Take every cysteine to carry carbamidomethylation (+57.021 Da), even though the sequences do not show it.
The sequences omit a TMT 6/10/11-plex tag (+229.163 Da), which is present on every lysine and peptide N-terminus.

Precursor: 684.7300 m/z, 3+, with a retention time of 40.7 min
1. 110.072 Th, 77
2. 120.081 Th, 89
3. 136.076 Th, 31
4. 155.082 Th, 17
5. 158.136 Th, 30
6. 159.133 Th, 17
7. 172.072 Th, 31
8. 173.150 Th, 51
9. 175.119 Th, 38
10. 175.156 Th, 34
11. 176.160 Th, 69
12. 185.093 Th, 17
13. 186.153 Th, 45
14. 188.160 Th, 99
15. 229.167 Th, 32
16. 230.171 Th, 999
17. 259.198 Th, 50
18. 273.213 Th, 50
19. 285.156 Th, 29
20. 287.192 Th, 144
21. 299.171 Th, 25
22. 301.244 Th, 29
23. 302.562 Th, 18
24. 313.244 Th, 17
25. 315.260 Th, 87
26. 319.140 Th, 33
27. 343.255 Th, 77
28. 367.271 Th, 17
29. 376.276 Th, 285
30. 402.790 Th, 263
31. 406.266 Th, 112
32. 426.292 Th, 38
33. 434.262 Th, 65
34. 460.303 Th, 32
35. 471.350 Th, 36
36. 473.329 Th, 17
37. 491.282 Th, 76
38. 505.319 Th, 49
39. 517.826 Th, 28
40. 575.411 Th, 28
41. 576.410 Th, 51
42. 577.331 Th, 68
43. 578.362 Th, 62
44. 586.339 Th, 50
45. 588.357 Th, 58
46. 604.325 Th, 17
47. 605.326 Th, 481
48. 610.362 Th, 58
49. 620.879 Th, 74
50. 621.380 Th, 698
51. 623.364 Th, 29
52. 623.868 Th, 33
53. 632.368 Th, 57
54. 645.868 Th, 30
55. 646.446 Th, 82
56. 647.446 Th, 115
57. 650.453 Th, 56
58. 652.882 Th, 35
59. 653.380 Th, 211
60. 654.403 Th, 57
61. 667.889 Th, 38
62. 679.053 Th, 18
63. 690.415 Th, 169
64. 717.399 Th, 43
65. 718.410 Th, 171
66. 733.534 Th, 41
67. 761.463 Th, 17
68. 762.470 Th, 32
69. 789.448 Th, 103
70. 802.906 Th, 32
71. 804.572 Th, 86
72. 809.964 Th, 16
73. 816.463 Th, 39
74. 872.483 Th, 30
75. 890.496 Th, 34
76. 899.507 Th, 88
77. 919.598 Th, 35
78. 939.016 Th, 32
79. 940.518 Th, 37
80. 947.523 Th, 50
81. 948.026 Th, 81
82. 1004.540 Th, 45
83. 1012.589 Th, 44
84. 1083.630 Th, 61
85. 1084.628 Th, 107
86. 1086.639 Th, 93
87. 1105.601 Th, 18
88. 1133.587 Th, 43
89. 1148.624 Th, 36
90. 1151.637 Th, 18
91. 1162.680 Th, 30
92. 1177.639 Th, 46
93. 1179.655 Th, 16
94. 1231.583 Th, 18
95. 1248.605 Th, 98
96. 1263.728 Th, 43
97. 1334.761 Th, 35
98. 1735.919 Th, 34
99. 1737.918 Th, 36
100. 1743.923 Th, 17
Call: GFGNIATNEDAKK
Match probability: 0.99
Mods: only the fixed ones
Calculated mass: 2051.1620 Da
Intensity explained: 52%
Cleavages seen: 12 of 12
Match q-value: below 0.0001
Source protein: Fibrinogen beta chain (Fgb, Q8K0E8)
Organism: Mus musculus
Precursor neutral mass: 2051.168 Da
Order not shown by the fragments: none
Matched peaks:
whole tag: 230.171
b4: 605.326
y1: 376.276
y3^2: 402.790
b5: 718.410
a5: 690.415
b1: 287.192
a2: 406.266
b6: 789.448
b10: 1248.605
imm F: 120.081
y3: 804.572
b3: 491.282
a4: 577.331
b2: 434.262
y7^2: 632.368
a1: 259.198
b8: 1004.540
b9: 1133.587
y7: 1263.728
y2: 733.534
y8^2: 667.889
y8: 1334.761
y4: 919.598
b7: 890.496
internal FGN: 319.140
y7-H2O^2 13C: 623.868
y4^2: 460.303
y6: 1162.680
b7-H2O: 872.483
y7-H2O^2: 623.364
internal GNI: 285.156
internal NIA: 299.171
b10-NH3: 1231.583
precursor-NH3^3: 679.053
y2^2: 367.271
y11^2: 809.964

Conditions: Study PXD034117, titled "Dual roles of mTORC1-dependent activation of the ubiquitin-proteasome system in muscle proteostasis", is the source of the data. Material from Mus musculus was analysed. Peptides were generated by digestion with trypsin. Acquired on Q Exactive HF.